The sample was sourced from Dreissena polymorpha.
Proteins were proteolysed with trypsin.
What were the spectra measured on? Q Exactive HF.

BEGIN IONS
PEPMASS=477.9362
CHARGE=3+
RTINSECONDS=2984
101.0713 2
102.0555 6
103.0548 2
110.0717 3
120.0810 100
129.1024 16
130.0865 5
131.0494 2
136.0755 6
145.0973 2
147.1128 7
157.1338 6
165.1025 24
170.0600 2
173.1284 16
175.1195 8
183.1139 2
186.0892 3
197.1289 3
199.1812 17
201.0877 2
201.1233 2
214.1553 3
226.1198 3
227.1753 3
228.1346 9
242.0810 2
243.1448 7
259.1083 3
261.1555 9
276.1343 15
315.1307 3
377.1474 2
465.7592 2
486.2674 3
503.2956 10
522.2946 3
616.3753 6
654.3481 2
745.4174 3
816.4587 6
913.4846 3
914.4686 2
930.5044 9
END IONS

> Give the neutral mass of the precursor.
Computed: 1430.787 Da. Method: (m/z − 1.00728) × 3.

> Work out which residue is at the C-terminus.
Lysine, K.

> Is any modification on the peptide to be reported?
No.

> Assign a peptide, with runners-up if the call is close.
FQLLNAEINKNK
ID confidence: very high

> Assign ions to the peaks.
imm. Q 101.0713 | imm. E 102.0555 | imm. F 120.0810 | y1-H2O 129.1024 | y1-NH3 130.0865 | y1 147.1128 | NA internal 186.0892 | LL-CO internal 199.1812 | AE internal 201.0877 | LL internal 227.1753 | LN internal 228.1346 | y2-H2O 243.1448 | b2-NH3 259.1083 | y2 261.1555 | b2 276.1343 | NAE internal 315.1307 | y8 2+ 465.7592 | y4-NH3 486.2674 | y4 503.2956 | y9 2+ 522.2946 | y5 616.3753 | y6 745.4174 | y7 816.4587 | y8-NH3 913.4846 | y8 930.5044

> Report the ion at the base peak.
The annotation at m/z 120.0810 is imm. F, which stands for the immonium ion of phenylalanine.

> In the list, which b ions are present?
b2.

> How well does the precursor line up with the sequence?
Calc. m/z 477.9367, error -1.0 ppm.

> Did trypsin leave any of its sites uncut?
1, after K10.